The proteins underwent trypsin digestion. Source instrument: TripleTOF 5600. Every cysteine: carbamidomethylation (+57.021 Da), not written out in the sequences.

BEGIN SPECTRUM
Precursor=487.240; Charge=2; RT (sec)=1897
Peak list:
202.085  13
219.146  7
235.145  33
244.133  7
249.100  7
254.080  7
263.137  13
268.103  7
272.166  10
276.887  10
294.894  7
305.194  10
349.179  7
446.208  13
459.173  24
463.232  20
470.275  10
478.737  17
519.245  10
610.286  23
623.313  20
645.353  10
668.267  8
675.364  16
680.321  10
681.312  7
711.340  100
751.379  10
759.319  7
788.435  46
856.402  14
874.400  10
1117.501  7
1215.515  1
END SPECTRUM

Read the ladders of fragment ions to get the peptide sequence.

The precursor m/z of 487.240 at charge 2+ translates to a neutral mass of 972.465 Da.

y ions, from the C-terminus, starting at water plus a proton (19.018):
y? 349.179: +330.161 = residues left unassigned
y? 463.232: +114.053 = N
y? 610.286: +147.054 = F
y? 711.340: +101.054 = T
y? 874.400: +163.060 = Y
The gap from the last y ion to the whole peptide (MH+) is 99.07, which corresponds to V

From these steps alone: VYTFN[330.161 Da].

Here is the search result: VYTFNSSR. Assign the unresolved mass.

Gap 330.161 -> SSR (330.165)
Its calculated mass is 972.466 Da, and the precursor gives 972.465.

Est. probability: 0.99
Interpreted peaks: y3+ +SSR (349.179) | y4+ +N (463.232) | y5+ +F (610.286) | y6+ +T (711.340) | y7+ +Y (874.400) | b2+ +VY (263.137) | y7-H2O+ (856.402) | a2+ (235.145)